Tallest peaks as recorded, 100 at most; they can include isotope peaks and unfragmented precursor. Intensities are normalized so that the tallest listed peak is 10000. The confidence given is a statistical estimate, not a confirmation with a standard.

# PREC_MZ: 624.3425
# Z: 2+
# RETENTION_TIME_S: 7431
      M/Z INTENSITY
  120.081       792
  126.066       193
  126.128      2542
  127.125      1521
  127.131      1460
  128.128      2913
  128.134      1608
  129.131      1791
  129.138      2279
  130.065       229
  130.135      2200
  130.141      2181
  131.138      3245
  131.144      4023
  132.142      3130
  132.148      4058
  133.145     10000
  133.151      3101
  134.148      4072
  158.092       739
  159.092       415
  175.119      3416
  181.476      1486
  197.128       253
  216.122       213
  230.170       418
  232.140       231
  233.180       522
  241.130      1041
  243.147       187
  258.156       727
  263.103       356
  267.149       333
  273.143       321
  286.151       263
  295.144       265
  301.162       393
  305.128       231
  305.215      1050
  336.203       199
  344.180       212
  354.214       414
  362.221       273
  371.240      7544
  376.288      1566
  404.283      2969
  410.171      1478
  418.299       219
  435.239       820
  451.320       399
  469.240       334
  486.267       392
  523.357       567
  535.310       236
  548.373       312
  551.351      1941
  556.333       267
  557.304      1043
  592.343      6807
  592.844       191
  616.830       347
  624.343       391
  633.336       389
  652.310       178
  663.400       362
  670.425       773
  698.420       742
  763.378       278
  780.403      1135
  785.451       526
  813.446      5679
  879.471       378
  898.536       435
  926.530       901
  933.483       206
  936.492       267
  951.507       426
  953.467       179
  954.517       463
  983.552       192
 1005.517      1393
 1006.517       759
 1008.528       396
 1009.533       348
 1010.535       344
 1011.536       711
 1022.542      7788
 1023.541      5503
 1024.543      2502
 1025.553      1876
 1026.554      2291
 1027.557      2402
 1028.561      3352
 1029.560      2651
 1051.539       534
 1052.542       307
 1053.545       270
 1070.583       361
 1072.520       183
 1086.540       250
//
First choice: [TMTpro]-VFFDLM[Oxidation]R
Confidence in the match: secure
Not ruled out: n/a
Modifications: a TMTpro tag on the N-terminus and oxidation on M6; Calculated mass: 1246.6705 Da; Share of listed intensity explained: 66%; Backbone bonds with an ion: 6 of 6; Observed mass: 1246.670 Da; Order taken from the database: none
Interpreted peaks:
ion	m/z
immonium F	120.08
tag reporter	126.13
tag reporter	127.13
tag reporter	127.13
tag reporter	128.13
tag reporter	128.13
tag reporter	129.13
tag reporter	129.14
tag reporter	130.14
tag reporter	130.14
tag reporter	131.14
tag reporter	131.14
tag reporter	132.14
tag reporter	132.15
tag reporter	133.15
tag reporter	133.15
tag reporter	134.15
y1-NH3	158.09
y1	175.12
y2-CH4SO	258.16
y2-NH3	305.13
whole tag	305.22
y3-CH4SO	371.24
a1	376.29
b1	404.28
int. FFD	410.17
y3	435.24
y4-CH4SO	486.27
a2	523.36
b2	551.35
precursor-CH4SO^2+	592.34
precursor-CH4SO^2+ 13C	592.84
precursor^2+	624.34
y5-CH4SO	633.34
a3	670.43
b3	698.42
y6-CH4SO	780.40
a4	785.45
b4	813.45
a5	898.54
b5	926.53

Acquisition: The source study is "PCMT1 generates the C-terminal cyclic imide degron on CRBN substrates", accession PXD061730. The study's record names Homo sapiens and Mus musculus. Experimental condition: run type: fraction series; material: hippocampus; tmt channels: wild type and Crbn knockout mice (4 each); fraction: 10. Enzyme used for proteolysis: trypsin. Acquisition details: instrument Orbitrap Eclipse, fragmentation HCD.